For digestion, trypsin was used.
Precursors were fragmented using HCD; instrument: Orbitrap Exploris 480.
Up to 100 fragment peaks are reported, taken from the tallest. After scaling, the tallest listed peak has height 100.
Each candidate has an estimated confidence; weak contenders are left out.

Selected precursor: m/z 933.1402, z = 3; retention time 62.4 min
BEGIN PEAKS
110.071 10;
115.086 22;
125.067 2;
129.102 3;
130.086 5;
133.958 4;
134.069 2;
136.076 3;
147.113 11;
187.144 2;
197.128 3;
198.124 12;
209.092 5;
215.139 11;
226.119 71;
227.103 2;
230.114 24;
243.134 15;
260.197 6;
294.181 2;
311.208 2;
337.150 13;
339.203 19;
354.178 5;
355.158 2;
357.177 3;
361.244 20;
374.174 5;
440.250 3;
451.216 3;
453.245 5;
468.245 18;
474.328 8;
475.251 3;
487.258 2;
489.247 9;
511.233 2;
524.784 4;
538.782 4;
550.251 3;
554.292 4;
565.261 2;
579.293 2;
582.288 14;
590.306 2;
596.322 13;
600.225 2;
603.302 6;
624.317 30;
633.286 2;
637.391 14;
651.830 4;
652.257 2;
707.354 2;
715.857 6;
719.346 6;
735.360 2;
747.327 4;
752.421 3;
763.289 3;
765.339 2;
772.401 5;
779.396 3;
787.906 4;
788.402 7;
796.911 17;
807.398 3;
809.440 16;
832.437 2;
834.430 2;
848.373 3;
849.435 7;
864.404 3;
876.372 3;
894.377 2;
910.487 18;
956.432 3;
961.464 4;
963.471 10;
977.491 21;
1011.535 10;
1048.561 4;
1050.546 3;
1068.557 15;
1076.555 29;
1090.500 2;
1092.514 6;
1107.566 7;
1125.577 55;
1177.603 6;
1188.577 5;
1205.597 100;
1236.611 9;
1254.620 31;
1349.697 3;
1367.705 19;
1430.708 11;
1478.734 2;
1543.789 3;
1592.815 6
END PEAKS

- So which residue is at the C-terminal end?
  Residue: lysine (K).

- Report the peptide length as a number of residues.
  A total of 25 residues.

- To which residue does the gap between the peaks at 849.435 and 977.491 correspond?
  For a gap of 128.056, the match is glutamine (Q), with residue mass 128.059.

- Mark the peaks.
  y1 (147.113), y2 (260.197), y3 (361.244), y4 (474.328), y5 (637.391), y6 (752.421), y7 (809.440), y8 (910.487), y9 (1011.535), y10 (1068.557), y11 (1125.577), y12 (1254.620), y13 (1367.705), y15 (1592.815), y15^2 (796.911), b2 (243.134), b3 (374.174), b4 (487.258), b5 (624.317), b7 (849.435), b8 (977.491), b8^2 (489.247), b9 (1076.555), b9^2 (538.782), b10 (1205.597), b10^2 (603.302), b11^2 (651.830), b12 (1430.708), b12^2 (715.857), b13 (1543.789), b13^2 (772.401), y1-H2O (129.102), y1-NH3 (130.086), y10-H2O (1050.546), y11-H2O (1107.566), y11-H2O^2 (554.292), y12-H2O (1236.611), y13-H2O (1349.697), y14-NH3 (1478.734), y15-H2O^2 (787.906), y15-NH3^2 (788.402), b10-NH3 (1188.577), a2 (215.139), a5 (596.322), a9 (1048.561), a10 (1177.603), PQ-CO internal (198.124), EP-H2O internal (209.092), PQ internal (226.119), EP internal (227.103), EPQ-H2O internal (337.150), PQL internal (339.203), PQQ internal (354.178), EPQ internal (355.158), QVE internal (357.177), PQQV internal (453.245), EPQL internal (468.245), EMLH internal (511.233), PQQVE internal (582.288), imm H (110.071), imm Y (136.076)

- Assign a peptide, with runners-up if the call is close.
  IEMLHPQQVEPQLEGGTTGDYITIK - firm

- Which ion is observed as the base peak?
  m/z 1205.597: b10, the first 10 residues (IEMLHPQQVE), charge 1+.

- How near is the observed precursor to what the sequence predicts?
  The calculated m/z comes out at 933.1407, for an error of -0.6 ppm.

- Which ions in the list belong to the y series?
  y1, y2, y3, y4, y5, y6, y7, y8, y9, y10, y11, y12, y13 and y15.